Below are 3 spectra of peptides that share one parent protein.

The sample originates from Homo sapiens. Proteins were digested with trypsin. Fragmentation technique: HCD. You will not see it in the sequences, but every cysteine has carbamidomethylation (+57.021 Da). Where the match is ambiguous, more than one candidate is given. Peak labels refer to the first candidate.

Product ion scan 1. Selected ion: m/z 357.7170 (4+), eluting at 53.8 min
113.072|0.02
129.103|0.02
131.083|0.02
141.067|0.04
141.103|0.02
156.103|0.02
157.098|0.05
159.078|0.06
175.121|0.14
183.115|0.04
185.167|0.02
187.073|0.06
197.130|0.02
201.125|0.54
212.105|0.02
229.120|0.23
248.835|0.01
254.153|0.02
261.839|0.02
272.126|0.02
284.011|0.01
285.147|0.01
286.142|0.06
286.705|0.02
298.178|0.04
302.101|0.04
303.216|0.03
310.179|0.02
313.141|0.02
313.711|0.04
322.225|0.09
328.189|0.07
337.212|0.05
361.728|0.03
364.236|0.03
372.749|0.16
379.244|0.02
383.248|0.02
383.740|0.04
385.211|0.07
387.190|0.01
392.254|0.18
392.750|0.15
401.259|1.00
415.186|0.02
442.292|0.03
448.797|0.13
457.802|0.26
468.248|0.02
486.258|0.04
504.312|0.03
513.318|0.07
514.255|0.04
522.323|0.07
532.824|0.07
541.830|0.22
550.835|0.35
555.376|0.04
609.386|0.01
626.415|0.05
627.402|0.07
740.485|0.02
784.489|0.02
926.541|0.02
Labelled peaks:
- internal-VG-28, 129.103
- internal-GT-28, 131.083
- internal-GT-18, 141.067
- internal-VG, 157.098
- internal-GT, 159.078
- y1, 175.121
- internal-GE, 187.073
- a2, 201.125
- b2, 229.120
- y6^3, 248.835
- internal-VGE, 286.142
- y4^2, 286.705
- y2, 303.216
- b3-18, 310.179
- y5-17^2, 313.711
- y5^2, 322.225
- b3, 328.189
- y6-17^2, 364.236
- y6^2, 372.749
- b4, 385.211
- y7-18^2, 392.254
- y7-17^2, 392.750
- y7^2, 401.259
- y3-17, 442.292
- y8-18^2, 448.797
- y8^2, 457.802
- a5, 486.258
- y9-18^2, 513.318
- b5, 514.255
- y9^2, 522.323
- y10-18^2, 541.830
- y10^2, 550.835
- y4-17, 555.376
- y5-17, 626.415
- y7-17, 784.489
Possible sequences:
* DLVGELGTALRKR - 99%

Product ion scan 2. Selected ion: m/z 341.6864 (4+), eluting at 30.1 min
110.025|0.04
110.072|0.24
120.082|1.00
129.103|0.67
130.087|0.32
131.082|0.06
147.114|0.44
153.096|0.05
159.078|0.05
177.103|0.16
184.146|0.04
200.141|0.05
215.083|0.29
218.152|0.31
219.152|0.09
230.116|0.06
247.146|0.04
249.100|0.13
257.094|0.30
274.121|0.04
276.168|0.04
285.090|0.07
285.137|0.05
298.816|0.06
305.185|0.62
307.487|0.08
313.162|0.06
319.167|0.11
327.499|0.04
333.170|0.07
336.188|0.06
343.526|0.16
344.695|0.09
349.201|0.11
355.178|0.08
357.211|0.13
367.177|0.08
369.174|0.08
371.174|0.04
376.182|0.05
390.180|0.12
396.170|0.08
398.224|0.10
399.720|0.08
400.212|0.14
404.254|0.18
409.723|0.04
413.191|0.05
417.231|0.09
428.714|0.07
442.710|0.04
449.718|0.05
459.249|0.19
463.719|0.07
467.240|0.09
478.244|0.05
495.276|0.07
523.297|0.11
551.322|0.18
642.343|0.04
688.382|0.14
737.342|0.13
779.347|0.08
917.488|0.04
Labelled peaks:
- imm H, 110.072
- imm F, 120.082
- y1-18, 129.103
- y1-17, 130.087
- internal-SA-28, 131.082
- y1, 147.114
- y3^2, 153.096
- internal-SA, 159.078
- y2-18, 200.141
- y2, 218.152
- internal-FV-28, 219.152
- internal-TQ, 230.116
- internal-FV, 247.146
- y5^2, 276.168
- internal-HF, 285.137
- y3, 305.185
- y6^2, 344.695
- y9^3, 349.201
- internal-TQH, 367.177
- y10^3, 398.224
- y7-18^2, 399.720
- y7-17^2, 400.212
- y4, 404.254
- y11^3, 417.231
- y8^2, 459.249
- y9^2, 523.297
- y5, 551.322
- y6, 688.382
- y8, 917.488
Possible sequences:
* NGFKTQHFVSAK - 99%

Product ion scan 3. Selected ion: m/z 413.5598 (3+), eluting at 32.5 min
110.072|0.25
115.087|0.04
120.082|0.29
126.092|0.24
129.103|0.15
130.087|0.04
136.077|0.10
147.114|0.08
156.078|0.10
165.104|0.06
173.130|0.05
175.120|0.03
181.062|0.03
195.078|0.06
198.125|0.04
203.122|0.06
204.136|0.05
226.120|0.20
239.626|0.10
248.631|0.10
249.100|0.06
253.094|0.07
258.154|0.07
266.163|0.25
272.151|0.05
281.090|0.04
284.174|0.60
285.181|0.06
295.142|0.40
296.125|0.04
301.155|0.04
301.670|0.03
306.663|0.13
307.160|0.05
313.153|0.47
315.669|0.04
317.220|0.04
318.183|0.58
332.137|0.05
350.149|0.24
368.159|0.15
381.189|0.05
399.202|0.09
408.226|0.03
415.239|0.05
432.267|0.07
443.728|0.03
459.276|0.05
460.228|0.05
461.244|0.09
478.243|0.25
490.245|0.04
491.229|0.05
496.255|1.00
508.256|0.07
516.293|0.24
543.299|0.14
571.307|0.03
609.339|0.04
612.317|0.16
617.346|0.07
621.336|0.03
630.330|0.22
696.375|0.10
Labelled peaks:
- imm H, 110.072
- imm F, 120.082
- y1-18, 129.103
- y1-17, 130.087
- y1, 147.114
- internal-PQ-28, 198.125
- internal-PQ, 226.120
- y4-18^2, 239.626
- y4^2, 248.631
- internal-DH, 253.094
- y2-18, 266.163
- b4^2, 272.151
- y2, 284.174
- internal-PQS-18, 295.142
- b2-17, 301.155
- b5-18^2, 306.663
- internal-PQS, 313.153
- b5^2, 315.669
- b2, 318.183
- internal-PDH, 350.149
- y3-18, 381.189
- y3, 399.202
- b3, 415.239
- y8^2, 461.244
- y4-18, 478.243
- y4, 496.255
- y9-18^2, 516.293
- b4, 543.299
- y5, 609.339
- b5-18, 612.317
- b5, 630.330
- y6, 696.375
Possible sequences:
* [Acetyl]-FKPQSLPDHK - 99%

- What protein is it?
  Tissue alpha-L-fucosidase (FUCA1, P04066).

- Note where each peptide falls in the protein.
  DLVGELGTALRKR (163-175), NGFKTQHFVSAK (199-210), FKPQSLPDHK (283-292).

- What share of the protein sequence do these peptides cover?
  The peptides include 35 of the 466 residues of the protein (8%).